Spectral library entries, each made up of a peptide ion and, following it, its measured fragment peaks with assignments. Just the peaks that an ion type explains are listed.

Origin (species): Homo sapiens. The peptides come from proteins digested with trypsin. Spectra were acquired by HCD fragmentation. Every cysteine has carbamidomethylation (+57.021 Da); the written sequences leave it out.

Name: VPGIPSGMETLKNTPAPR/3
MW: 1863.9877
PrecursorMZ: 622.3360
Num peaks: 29
127.09 1 internal-PG-CO
155.08 27 internal-PG
169.13 7 a2
197.13 2 b2
242.11 2 internal-PSG
254.15 21 b3
255.15 1 y2-NH3
268.16 22 internal-PGI
272.17 2 y2
339.24 26 a4
367.23 12 b4
373.15 1 internal-PSGM
440.26 10 y4
502.19 2 internal-PSGME
541.31 6 y5
589.31 6 y17+++
655.35 16 y6
657.84 7 y12++
692.35 1 y13-H2O++
701.36 7 y13++
740.88 12 y14-H2O++
741.38 9 y14-NH3++
749.89 100 y14++
783.44 12 y7
834.94 7 y16++
835.44 9 y16++ isotope
997.57 6 y9
1126.63 2 y10
1401.72 2 y13
Probability: 99%

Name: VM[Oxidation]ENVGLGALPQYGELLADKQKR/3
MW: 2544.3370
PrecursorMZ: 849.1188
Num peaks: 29
101.07 30 Q immonium
102.06 22 E immonium
136.08 78 Y immonium
175.12 49 y1
183.11 18 b2-CH4SO
228.13 21 internal-GLG
242.15 25 internal-LGA
247.11 48 b2
299.17 31 internal-GLGA
312.15 11 b3-CH4SO
376.15 19 b3
389.18 16 internal-PQY
391.13 14 internal-M[Oxidation]EN
426.20 13 b4-CH4SO
462.20 13 a4
490.20 20 b4
559.37 48 y4
561.27 12 a5
589.27 15 b5
674.39 17 y5
745.43 32 y6
773.42 100 y13++
829.96 12 y14++
858.51 15 y7
971.61 23 y8
979.04 11 y18++
1157.67 34 y10
1320.73 32 y11
1545.84 62 y13
Probability: 99%

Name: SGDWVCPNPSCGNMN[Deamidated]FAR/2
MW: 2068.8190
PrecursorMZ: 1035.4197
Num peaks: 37
212.10 2 internal-PN
258.09 2 internal-CP
258.16 2 internal-WV-CO
260.09 5 b3
274.12 2 internal-DW-CO
286.15 3 internal-WV
302.11 2 internal-DW
372.13 6 internal-CPN
393.22 11 y3
418.17 18 a4
428.16 2 b4-H2O
446.17 19 b4
508.25 4 y4
517.24 8 a5
527.23 5 b5-H2O
545.24 17 b5
577.74 5 y10++
634.76 4 y11++
677.27 8 a6
683.28 7 y12++
687.25 2 b6-H2O
705.26 11 b6
753.33 2 y6
754.79 5 y13-NH3++
763.30 15 y13++
810.35 9 y7
905.88 2 y15++
970.39 7 y8
1057.42 5 y9
1154.47 51 y10
1268.50 7 y11
1347.55 2 y12-H2O
1365.57 100 y12
1507.58 2 y13-H2O
1508.56 4 y13-NH3
1525.60 60 y13
1624.67 11 y14
Probability: 95%

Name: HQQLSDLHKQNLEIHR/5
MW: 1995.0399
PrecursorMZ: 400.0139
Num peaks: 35
110.07 90 H immonium
156.59 7 y2++
175.07 6 internal-SD-CO
175.12 52 y1
201.12 16 internal-LS
203.07 8 internal-SD
213.13 5 y3++
248.11 9 b2-H2O
249.10 32 b2-NH3
251.15 15 internal-LH
266.13 59 b2
266.16 14 internal-HK
312.18 56 y2
376.17 89 b3-H2O
392.22 35 y9+++
394.18 75 b3
396.41 7 p-H2O^5
396.61 5 p-NH3^5
425.26 73 y3
446.24 7 y7-H2O++
453.21 8 internal-SDLH
468.25 28 y11+++
490.24 6 b4-NH3
497.27 71 y12+++
507.26 6 b4
519.30 20 y8++
536.30 6 y4-H2O
554.30 100 y4
579.31 5 y9-NH3++
587.83 38 y9++
667.39 17 y5
701.88 6 y11++
745.39 5 y12++
781.43 23 y6
909.49 21 y7
Probability: 99%

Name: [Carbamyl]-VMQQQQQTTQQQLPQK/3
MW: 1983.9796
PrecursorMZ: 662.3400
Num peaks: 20
115.09 47 a1
129.10 10 y1-H2O
130.09 8 y1-NH3
143.08 33 b1
147.11 18 y1
274.12 12 b2
275.17 5 y2
358.17 5 internal-QQT
372.22 100 y3
385.19 11 internal-QQQ
388.16 9 internal-MQQ
485.31 18 y4
613.37 9 y5
724.40 9 y6-NH3
741.43 18 y6
852.46 7 y7-NH3
869.49 15 y7
970.53 16 y8
1071.58 12 y9
1199.64 6 y10
Probability: 90%